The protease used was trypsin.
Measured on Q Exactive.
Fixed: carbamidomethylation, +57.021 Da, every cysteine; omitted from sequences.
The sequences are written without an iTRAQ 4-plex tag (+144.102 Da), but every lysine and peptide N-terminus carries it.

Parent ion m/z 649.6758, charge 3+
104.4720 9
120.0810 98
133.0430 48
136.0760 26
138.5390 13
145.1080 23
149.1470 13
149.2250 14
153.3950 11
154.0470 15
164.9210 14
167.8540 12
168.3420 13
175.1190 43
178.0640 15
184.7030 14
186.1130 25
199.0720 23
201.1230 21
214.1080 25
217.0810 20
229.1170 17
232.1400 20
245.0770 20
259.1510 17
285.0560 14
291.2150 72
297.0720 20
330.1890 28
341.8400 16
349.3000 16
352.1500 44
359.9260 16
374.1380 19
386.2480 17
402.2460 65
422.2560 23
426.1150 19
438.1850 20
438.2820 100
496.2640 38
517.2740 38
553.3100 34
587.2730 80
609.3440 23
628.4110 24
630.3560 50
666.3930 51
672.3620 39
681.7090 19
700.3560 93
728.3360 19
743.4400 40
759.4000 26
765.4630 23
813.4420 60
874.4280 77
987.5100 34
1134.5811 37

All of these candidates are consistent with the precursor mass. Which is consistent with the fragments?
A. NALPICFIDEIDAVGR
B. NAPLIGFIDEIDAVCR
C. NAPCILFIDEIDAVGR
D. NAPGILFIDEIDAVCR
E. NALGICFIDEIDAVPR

Option C: NAPCILFIDEIDAVGR. Number of matched b and y ions: 12 for A, 3 for B, 14 for C, 3 for D and 3 for E.

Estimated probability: 99%
Peak assignments: 120.0810 = F immonium; 133.0430 = C(cam) immonium; 145.1080 = whole tag; 175.1190 = y1; 201.1230 = int(ID-CO); 217.0810 = int(DE-CO); 229.1170 = int(ID); 232.1400 = y2; 245.0770 = int(DE); 259.1510 = b1; 330.1890 = b2; 402.2460 = y4; 517.2740 = y5; 587.2730 = b4; 630.3560 = y6; 672.3620 = y12-NH3++; 700.3560 = b5; 759.4000 = y7; 813.4420 = b6; 874.4280 = y8; 987.5100 = y9; 1134.5811 = y10